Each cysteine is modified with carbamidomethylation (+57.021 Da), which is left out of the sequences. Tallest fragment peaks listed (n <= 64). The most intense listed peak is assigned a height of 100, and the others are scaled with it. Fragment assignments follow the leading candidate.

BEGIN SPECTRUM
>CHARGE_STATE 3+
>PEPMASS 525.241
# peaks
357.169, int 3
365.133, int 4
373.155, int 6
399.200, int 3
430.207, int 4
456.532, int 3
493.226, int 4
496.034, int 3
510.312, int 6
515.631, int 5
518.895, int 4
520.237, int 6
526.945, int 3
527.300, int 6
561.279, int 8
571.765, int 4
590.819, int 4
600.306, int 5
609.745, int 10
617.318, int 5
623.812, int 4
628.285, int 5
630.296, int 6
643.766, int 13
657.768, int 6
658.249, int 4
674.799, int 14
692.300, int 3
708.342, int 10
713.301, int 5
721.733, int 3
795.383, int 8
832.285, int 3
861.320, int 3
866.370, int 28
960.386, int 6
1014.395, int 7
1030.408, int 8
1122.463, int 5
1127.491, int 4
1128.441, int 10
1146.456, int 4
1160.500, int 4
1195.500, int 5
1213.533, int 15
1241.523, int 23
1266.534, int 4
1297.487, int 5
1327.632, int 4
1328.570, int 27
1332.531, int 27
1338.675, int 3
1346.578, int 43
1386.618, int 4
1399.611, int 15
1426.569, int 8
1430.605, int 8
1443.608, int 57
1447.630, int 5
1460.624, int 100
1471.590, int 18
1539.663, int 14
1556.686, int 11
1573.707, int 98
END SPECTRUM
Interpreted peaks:
- 561.279: y4
- 708.342: y5
- 861.320: y6
- 960.386: y7
- 1160.500: y9
- 1346.578: y10
- 1460.624: y11
- 527.300: b4
- 866.370: b7
- 1127.491: b9
- 1241.523: b10
- 430.207: y3-NH3
- 1328.570: y10-H2O
- 1443.608: y11-NH3
- 1213.533: a10
- 1573.707: prec
Rank 1: LNWLSVDFNNWK and a calcium ion in place of two protons (+37.947 Da), position not fixed by the fragments
Estimated confidence: 0.90
Other candidates: n/a
From protein: Prostaglandin E synthase 3 (Ptges3, Q9R0Q7)
Location: 96-107

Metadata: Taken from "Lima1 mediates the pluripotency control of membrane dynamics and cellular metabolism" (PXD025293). Sampled organism(s): Mus musculus. The protease used was trypsin. Acquired on timsTOF Pro. Note that fragments of known charge are reported as if singly charged.